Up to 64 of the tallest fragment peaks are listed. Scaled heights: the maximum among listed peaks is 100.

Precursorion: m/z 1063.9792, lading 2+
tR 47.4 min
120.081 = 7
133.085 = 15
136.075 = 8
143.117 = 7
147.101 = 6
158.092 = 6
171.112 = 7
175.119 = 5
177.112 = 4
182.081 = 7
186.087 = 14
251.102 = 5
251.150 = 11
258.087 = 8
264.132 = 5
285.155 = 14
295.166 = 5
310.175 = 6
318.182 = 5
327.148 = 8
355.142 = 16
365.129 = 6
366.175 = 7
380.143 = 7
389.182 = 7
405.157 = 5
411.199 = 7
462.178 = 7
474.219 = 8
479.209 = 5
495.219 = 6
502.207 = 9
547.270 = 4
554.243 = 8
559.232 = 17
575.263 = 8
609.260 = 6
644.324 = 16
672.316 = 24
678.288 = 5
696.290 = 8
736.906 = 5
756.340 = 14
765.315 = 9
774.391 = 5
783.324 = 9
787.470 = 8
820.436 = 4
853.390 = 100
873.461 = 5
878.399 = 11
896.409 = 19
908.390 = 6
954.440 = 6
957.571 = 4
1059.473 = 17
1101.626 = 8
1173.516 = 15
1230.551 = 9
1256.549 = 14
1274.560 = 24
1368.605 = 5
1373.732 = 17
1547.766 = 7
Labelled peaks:
* 853.390 = y7
* 1274.560 = b11
* 672.316 = int(PPC(cam)FGI)
* 896.409 = b8
* 559.232 = int(PPC(cam)FG)
* 1059.473 = b9
* 355.142 = int(PPC(cam))
* 1173.516 = b10
* 1256.549 = b11-H2O
* 756.340 = y6
* 878.399 = b8-H2O
* 251.150 = b2
* 783.324 = b7
* 502.207 = int(PPC(cam)F)
* 765.315 = b7-H2O
* 696.290 = b6
* 136.075 = Imm-Y
* 575.263 = int(PC(cam)FGI)
* 171.112 = int(GI)
* 462.178 = int(PC(cam)FG)
* 143.117 = int(GI-CO)
* 366.175 = b3
* 120.081 = Imm-F
* 182.081 = y1
* 609.260 = b5
* 908.390 = b16-NH3²⁺
* 495.219 = b4
* 365.129 = int(C(cam)FG)
* 954.440 = y8
* 405.157 = int(PC(cam)F)
* 318.182 = int(FGI)
* 295.166 = y2
* 678.288 = b6-H2O
Proposed sequence: IHDENSSLYNTPPC(cam)FGIY
Certainty: 0.99
PTMs: carbamidomethylation on C14
Chemical formula: C95H135N23O31S
Monoisotopic mass: 2125.9415 Da
Precursor error: +1.1 ppm
Matched intensity: 64%
Precursor neutral mass: 2125.944 Da
Peptide ends: one end was not made by the enzyme
Residues the ladder does not order: I1-H2, P13-G16

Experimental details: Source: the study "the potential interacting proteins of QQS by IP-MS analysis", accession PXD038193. Organism of origin: Arabidopsis thaliana. Experimental condition: material: anthers; time: flower stage 12-15; genotype: QQS overexpression (35S:QQS-Flag); extract: anti-FLAG immunoprecipitation. The protease used was trypsin. Spectra were recorded on LTQ using HCD fragmentation.